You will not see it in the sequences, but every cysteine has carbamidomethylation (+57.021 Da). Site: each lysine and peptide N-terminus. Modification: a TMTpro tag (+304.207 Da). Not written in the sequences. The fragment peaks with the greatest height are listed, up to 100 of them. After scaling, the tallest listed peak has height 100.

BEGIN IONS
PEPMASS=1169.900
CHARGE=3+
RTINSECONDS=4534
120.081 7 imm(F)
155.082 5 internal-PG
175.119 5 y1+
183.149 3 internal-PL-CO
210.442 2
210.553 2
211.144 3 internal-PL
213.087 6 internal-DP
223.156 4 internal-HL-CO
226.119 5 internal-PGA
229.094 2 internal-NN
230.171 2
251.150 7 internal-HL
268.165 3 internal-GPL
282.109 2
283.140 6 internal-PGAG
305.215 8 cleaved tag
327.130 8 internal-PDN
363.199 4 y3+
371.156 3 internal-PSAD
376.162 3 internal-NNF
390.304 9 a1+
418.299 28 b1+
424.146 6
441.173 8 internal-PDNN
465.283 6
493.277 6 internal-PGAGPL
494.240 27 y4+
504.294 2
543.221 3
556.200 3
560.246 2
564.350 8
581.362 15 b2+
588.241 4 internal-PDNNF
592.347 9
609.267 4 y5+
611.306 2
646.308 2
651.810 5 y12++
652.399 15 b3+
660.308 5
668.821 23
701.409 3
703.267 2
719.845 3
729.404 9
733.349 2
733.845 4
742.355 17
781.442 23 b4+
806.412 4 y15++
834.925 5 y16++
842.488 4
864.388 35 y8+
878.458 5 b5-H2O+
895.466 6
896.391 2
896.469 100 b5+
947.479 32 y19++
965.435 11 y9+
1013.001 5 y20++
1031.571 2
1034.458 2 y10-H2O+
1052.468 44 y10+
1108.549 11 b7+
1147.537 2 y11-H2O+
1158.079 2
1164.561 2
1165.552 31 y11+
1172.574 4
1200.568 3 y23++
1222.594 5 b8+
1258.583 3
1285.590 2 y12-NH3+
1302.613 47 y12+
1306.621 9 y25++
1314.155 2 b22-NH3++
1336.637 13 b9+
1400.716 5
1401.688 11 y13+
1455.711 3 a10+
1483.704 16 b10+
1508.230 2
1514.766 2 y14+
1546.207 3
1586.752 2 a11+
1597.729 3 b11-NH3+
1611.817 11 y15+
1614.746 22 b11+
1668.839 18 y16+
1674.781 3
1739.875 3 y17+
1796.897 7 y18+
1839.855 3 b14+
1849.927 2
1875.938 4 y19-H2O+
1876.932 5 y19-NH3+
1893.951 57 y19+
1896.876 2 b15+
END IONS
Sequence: IYAEDPDNNFMPGAGPLVHLSTPSADMSTR
Certainty: near certain
Modified residues: only the fixed ones | Explained intensity: 83% | Protein: Methylcrotonoyl-CoA carboxylase subunit alpha, mitochondrial (Mccc1, Q99MR8) | Taxon: Mus musculus | Measured neutral mass: 3506.678 Da | Order not shown by the fragments: P6-D7, P23-A25, S28-T29

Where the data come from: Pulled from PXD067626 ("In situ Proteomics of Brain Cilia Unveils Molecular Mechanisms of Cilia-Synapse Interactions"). Origin (species): Mus musculus. Conditions of this sample: extract: streptavidin-enriched biotinylated proteins; fraction: fraction 6. Proteolytic enzyme: trypsin. Ion dissociation was performed by HCD.